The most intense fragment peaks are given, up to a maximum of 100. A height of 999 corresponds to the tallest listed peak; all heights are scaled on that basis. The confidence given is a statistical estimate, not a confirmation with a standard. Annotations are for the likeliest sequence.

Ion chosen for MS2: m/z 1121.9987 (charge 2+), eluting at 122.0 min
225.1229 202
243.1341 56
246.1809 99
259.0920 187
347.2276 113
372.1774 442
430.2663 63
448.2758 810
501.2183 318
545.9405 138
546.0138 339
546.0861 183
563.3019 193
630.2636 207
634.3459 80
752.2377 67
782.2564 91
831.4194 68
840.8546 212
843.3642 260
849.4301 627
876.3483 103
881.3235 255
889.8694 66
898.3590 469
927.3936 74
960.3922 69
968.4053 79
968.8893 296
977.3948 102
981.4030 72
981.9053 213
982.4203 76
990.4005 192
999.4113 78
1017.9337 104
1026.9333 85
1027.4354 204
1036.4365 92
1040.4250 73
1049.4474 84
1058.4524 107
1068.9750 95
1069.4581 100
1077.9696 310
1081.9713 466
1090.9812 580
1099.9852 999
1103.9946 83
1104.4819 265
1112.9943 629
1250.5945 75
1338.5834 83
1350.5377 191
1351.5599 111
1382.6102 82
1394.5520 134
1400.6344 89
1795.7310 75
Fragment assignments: 448.28 = y4 | 1112.99 = p-H2O 2+ | 849.43 = y9 | 372.18 = int IEE | 501.22 = int IEEE | 881.32 = b7 | 563.30 = y5 | 1394.55 = b12 | 347.23 = y3 | 246.18 = y2 | 782.26 = b6 | 634.35 = y6 | 1795.73 = b17 | 831.42 = y9-H2O | 430.27 = y4-H2O
Top candidate: S(+79.97)IEEENVPTTVDSGAADTTVK, 85%
Mods: phosphorylation on S1
Intensity explained: 33%
Cleavages seen: 8 of 20
Precursor neutral mass: 2241.983 Da
Order taken from the database: S1-N6, P8-D12, S13-A15, V20-K21

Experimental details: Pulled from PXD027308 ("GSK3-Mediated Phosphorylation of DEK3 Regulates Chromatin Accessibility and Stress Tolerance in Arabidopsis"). Sample: Arabidopsis thaliana. Recorded for this sample: material: seedling nuclei; time: 10 days old; genotype: DEK3 T313A-GFP (phospho-null); treatment: GFP immunoprecipitation; extract: anti-GFP pull-down of cross-linked nuclear extract. The enzyme used for digestion was trypsin. MS2 spectra: HCD, acquired on Q Exactive.